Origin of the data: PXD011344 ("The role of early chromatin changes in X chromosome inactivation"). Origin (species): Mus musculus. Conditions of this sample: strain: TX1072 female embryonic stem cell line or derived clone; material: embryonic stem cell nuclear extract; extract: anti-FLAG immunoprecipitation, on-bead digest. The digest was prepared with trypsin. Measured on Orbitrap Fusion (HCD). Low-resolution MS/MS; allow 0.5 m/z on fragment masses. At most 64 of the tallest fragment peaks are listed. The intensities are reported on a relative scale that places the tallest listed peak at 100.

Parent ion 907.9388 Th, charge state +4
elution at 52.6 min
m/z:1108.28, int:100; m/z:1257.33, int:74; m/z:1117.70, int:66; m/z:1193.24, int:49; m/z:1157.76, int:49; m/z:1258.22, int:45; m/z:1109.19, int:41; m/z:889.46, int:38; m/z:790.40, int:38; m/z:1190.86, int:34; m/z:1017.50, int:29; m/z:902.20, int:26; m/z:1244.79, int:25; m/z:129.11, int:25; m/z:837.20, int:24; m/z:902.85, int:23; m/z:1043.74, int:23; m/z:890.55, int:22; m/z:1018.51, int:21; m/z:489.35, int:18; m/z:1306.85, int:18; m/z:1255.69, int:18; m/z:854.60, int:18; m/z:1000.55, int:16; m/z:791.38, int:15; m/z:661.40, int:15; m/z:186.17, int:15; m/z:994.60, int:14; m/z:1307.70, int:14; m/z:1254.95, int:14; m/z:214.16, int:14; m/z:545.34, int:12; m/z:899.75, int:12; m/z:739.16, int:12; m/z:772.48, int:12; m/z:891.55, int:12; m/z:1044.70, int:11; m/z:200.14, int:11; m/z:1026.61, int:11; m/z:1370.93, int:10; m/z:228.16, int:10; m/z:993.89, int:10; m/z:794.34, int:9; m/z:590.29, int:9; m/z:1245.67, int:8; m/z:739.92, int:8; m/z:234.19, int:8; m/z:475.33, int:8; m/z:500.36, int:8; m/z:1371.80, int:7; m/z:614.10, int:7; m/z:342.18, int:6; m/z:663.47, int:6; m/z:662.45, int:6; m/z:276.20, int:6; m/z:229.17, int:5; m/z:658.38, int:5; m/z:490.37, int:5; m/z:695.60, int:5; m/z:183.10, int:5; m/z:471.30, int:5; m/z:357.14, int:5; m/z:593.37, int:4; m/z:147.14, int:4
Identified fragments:
y1 147.14
y4 475.33
y5 590.29
y6 661.40
y7 790.40
y8 889.46
y9 1017.50
y11 1244.79
y12^2+ 658.38
b16^2+ 993.89
b17^2+ 1043.74
b18^2+ 1108.28
b18^3+ 739.16
b19^2+ 1157.76
b20^2+ 1193.24
b21^2+ 1257.33
b22^2+ 1306.85
b23^2+ 1370.93
y1-H2O 129.11
y18^2+ or y9-NH3 1000.55
y6 13C 662.45
y7 13C 791.38
y8 13C 890.55
y9 13C 1018.51
y11 13C 1245.67
Best hit: STDEQLEEQRRQEVEEVEVAQVQVEADAQEK (prob. 99%)
Modifications: none
Chemical formula: C148H242N44O62
Calculated monoisotopic mass: 3627.7136 Da
Precursor mass error: +3.4 ppm
Share of listed intensity explained: 52%
Observed mass: 3627.726 Da